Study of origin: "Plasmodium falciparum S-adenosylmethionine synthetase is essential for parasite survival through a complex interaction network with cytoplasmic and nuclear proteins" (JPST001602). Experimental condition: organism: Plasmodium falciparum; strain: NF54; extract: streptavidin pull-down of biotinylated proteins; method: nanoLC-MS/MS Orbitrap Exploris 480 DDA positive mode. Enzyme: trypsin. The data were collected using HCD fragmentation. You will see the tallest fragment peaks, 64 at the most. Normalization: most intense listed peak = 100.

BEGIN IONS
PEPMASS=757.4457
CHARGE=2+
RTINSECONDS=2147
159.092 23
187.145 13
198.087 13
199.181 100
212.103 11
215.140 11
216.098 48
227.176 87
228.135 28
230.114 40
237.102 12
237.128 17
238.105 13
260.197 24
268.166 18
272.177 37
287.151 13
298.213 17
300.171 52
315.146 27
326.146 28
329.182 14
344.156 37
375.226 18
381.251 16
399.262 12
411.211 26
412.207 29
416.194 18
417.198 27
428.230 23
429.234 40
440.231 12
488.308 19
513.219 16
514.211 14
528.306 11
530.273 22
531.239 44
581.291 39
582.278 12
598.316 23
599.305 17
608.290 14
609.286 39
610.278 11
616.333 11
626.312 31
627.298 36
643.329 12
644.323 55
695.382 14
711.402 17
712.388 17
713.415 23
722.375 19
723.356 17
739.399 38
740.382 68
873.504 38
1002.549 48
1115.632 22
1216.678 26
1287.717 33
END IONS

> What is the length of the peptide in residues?
14 residues.

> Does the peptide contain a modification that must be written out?
None to report.

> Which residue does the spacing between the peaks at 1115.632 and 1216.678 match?
The interval measures 101.046 and matches threonine (T), residue mass 101.048.

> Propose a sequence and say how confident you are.
ILATLEGNTIIDIK - high, 99%

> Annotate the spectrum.
y2 (260.197) | y3 (375.226) | y4 (488.308) | y8 (873.504) | y9 (1002.549) | y10 (1115.632) | y11 (1216.678) | y12 (1287.717) | b2 (227.176) | b3 (298.213) | b4 (399.262) | b4-H2O (381.251) | a2 (199.181) | internal-NTI (329.182)

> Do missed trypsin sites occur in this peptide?
None present.